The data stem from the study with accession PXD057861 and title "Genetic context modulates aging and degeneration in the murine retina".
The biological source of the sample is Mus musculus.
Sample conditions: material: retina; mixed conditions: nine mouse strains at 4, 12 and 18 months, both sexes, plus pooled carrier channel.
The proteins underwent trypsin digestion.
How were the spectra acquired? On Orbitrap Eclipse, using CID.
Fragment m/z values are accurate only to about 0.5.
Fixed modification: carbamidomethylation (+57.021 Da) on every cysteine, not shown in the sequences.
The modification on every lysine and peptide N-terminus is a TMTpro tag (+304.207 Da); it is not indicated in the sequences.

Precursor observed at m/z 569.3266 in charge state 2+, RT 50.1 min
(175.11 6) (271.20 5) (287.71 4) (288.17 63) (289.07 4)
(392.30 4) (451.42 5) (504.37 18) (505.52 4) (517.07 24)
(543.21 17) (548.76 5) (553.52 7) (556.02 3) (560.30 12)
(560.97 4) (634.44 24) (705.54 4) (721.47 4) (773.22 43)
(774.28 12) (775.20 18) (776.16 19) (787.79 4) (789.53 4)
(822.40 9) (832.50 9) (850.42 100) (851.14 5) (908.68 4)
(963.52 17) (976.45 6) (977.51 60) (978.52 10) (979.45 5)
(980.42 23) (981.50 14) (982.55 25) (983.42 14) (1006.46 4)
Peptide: SIESEIR
Assignment confidence: 98%
PTMs: only the fixed ones | Error: +2.2 ppm | Matched intensity: 44% | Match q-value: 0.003 | Observed mass: 1136.639 Da | Peptide ends: one end was not made by the enzyme | Stretches of unproven order: I2-E3
Explained peaks: 175.11: y1 | 271.20: y2-17 | 288.17: y2 | 392.30: b1 | 504.37: y4 | 505.52: y4+i | 560.30: parent-18^2 | 634.44: b3 | 721.47: b4 | 822.40: a5 | 832.50: b5-18 | 850.42: b5 | 963.52: b6